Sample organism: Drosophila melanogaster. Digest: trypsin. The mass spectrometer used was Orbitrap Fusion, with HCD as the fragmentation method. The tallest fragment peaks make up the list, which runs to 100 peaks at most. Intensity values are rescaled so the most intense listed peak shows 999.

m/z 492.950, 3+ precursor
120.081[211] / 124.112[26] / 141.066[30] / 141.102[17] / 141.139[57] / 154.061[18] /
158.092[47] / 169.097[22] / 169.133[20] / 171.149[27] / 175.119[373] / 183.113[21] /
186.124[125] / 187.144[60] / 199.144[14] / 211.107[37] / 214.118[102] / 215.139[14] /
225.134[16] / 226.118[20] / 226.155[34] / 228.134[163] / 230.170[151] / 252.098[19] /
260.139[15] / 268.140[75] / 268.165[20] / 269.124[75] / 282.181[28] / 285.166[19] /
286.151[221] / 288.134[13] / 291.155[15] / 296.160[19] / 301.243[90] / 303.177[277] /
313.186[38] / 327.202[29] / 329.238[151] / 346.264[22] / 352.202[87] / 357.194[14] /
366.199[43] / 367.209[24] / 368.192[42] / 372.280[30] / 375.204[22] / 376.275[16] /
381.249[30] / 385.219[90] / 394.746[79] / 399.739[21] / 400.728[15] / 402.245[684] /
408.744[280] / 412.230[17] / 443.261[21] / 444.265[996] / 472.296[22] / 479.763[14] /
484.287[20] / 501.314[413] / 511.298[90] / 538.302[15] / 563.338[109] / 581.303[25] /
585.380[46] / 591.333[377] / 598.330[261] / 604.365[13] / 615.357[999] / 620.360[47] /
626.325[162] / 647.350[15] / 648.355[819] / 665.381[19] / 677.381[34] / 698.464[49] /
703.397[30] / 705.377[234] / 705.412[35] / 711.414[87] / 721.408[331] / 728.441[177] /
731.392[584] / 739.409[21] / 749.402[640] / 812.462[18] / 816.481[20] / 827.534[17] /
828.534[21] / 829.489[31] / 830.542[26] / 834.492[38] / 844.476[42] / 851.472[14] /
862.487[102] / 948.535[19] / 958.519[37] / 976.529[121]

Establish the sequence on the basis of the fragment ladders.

Precursor m/z = 492.950, charge = 3+, neutral mass = 1475.828 Da.

From the C-terminus, the y series, with water plus one proton (19.018) as its origin:
y1 175.119: +156.101 = R
y2 303.177: +128.058 = Q
y3 402.245: +99.068 = V
y4 501.314: +99.069 = V
y5 615.357: +114.043 = N
y6 728.441: +113.084 = L/I
y7 829.489: +101.048 = T
What remains between the final y ion and the whole peptide (MH+)? 647.35 = unidentified residues

b-ion ladder, read starting at the N-terminus, from a single proton (1.007):
b1 329.238: +328.231 = V with the terminal +229.16
b2 444.265: +115.027 = D
b3 591.333: +147.068 = F
b4 648.355: +57.022 = G
b5 749.402: +101.047 = T
b6 862.487: +113.085 = L/I
b7 976.529: +114.042 = N

The matching peptide is (+229.16)-VDFGTLNVVQR; 1475.830 Da is its calculated mass. The mass differences alone cannot distinguish L from I.

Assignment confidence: 0.99
Labelled peaks:
175.119 → y1+
303.177 → y2+
402.245 → y3+
501.314 → y4+
615.357 → y5+
728.441 → y6+
829.489 → y7+
329.238 → b1+
444.265 → b2+
591.333 → b3+
648.355 → b4+
749.402 → b5+
862.487 → b6+
976.529 → b7+
158.092 → y1-NH3+
285.166 → y2-H2O+
286.151 → y2-NH3+
385.219 → y3-NH3+
484.287 → y4-NH3+
598.330 → y5-NH3+
711.414 → y6-NH3+
812.462 → y7-NH3+
731.392 → b5-H2O+
844.476 → b6-H2O+
958.519 → b7-H2O+
301.243 → a1+
563.338 → a3+
620.360 → a4+
721.408 → a5+
834.492 → a6+
948.535 → a7+
171.149 → internal-VV-CO
186.124 → internal-NV-CO
187.144 → internal-TL-CO
199.144 → internal-VV
214.118 → internal-NV
215.139 → internal-TL
228.134 → internal-LN
313.186 → internal-NVV
327.202 → internal-LNV
120.081 → Imm-F
230.170 → whole tag